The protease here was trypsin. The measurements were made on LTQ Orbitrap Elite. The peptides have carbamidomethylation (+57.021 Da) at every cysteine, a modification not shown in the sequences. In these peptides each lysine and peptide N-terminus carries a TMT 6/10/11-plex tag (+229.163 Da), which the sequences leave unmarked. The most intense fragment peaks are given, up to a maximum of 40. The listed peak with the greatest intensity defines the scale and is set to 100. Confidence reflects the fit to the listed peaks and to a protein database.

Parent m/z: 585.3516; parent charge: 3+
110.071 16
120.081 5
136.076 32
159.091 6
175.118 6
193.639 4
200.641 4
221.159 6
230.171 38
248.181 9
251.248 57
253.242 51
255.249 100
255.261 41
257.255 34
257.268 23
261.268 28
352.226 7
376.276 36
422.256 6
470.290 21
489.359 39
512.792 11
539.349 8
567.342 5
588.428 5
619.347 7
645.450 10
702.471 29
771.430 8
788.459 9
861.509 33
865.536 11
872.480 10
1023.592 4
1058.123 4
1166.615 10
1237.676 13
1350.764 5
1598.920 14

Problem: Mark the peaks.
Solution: [(376.276, "y1 +K"), (489.359, "y2 +L"), (588.428, "y3 +V"), (645.450, "y4 +G"), (702.471, "y5 +G"), (865.536, "y6 +Y"), (193.639, "b1 2+ +R"), (788.459, "b5"), (1166.615, "b9"), (1350.764, "y11-H2O"), (470.290, "b2-NH3"), (567.342, "b3-NH3"), (771.430, "b5-NH3"), (872.480, "b6-NH3"), (120.081, "imm. F"), (136.076, "imm. Y"), (230.171, "cleaved tag")]

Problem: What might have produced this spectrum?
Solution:
1. RTPFGTYGGVLK (99%)

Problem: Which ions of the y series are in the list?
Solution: y1, y2, y3, y4, y5 and y6.

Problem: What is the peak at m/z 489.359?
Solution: You are looking at y2 at m/z 489.359, which corresponds to the last 2 residues (LK), charge 1+.

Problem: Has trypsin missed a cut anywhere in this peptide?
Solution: 1, on the C-terminal side of R1.

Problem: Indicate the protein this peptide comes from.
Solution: Acetyl-CoA acyltransferase 2 (A0A3Q2ECR0), residues 14 to 25.